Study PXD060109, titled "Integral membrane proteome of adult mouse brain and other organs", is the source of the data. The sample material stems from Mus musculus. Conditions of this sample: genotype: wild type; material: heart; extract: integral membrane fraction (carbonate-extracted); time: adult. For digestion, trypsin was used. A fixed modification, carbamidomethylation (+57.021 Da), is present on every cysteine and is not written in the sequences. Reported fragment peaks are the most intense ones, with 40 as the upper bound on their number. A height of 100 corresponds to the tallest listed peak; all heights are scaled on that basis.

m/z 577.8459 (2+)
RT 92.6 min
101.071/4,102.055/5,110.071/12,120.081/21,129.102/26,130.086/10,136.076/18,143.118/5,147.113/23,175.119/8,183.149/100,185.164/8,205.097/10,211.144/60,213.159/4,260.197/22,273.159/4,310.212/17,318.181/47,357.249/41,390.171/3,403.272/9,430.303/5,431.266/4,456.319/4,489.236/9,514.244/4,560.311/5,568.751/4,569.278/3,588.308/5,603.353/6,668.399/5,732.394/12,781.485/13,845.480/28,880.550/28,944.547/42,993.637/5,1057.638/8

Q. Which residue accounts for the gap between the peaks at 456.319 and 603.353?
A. The spacing of 147.034 matches methionine (M) with oxidation, whose residue mass is 147.035.

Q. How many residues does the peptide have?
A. Number of residues: 10.

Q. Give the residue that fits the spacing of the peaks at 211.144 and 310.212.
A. gap=99.068; residue=valine (V); residue mass=99.068

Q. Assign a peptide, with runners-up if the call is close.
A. PIVLEM(ox)VPLK (confidence 99%)

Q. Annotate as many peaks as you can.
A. 147.113 y1 +K | 260.197 y2 +L | 357.249 y3 +P | 456.319 y4 +V | 603.353 y5 +M(ox) | 732.394 y6 +E | 845.480 y7 +L | 944.547 y8 +V | 1057.638 y9 +I | 211.144 b2 +PI | 310.212 b3 +V | 129.102 y1-H2O | 130.086 y1-NH3 | 668.399 y6-CH4SO | 781.485 y7-CH4SO | 880.550 y8-CH4SO | 993.637 y9-CH4SO | 183.149 a2 | 185.164 int(IV-CO) | 213.159 int(IV) | 390.171 int(LEM(ox)) | 489.236 int(VLEM(ox)) | 102.055 immonium E